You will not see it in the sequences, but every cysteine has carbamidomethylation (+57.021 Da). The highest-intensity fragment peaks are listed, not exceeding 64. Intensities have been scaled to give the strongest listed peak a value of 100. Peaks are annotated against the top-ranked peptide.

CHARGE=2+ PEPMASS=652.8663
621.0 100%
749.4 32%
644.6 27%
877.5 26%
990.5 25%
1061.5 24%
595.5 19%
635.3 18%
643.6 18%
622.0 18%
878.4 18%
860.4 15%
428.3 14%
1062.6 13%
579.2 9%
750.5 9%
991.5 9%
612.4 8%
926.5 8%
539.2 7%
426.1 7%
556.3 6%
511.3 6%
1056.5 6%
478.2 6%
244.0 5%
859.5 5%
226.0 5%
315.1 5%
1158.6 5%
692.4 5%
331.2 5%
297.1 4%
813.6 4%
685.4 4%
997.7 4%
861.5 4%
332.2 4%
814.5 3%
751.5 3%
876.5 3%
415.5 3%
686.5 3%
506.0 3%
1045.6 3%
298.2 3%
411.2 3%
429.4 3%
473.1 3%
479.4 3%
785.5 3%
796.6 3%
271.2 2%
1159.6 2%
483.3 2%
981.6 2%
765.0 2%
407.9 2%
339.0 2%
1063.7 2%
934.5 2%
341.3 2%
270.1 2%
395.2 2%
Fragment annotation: 244.0 -> b2; 297.1 -> b3-18; 315.1 -> b3; 331.2 -> y3; 411.2 -> b4-17; 428.3 -> b4; 429.4 -> b4 M+1; 478.2 -> y4; 539.2 -> b5-17; 556.3 -> b5; 579.2 -> y5; 595.5 -> y11^2; 643.6 -> p-18^2; 692.4 -> y6; 749.4 -> y7; 750.5 -> y7 M+1; 859.5 -> y8-18; 860.4 -> y8-17; 861.5 -> y8-17 M+1; 877.5 -> y8; 878.4 -> y8 M+1; 990.5 -> y9; 991.5 -> y9 M+1; 1045.6 -> b10; 1061.5 -> y10; 1062.6 -> y10 M+1; 1158.6 -> b11; 1159.6 -> b11 M+1
Likeliest peptide: DKAIQGLTM[Oxidation]ALK
Match confidence: 99%
Formula: C56H101N15O18S
Precursor mass error: +0.8 ppm
Intensity explained: 52%
Precursor neutral mass: 1303.718 Da
Residues whose order the peaks leave open: none

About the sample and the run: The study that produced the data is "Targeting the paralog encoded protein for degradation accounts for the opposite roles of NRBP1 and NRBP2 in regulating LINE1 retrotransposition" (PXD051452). In terms of species, the sample is from Homo sapiens. Sample details: strain: MCF-7; material: cells; extract: immunoprecipitate, in-gel trypsin digest. The protease used was trypsin. Expect fragment mass errors of up to 0.5 m/z.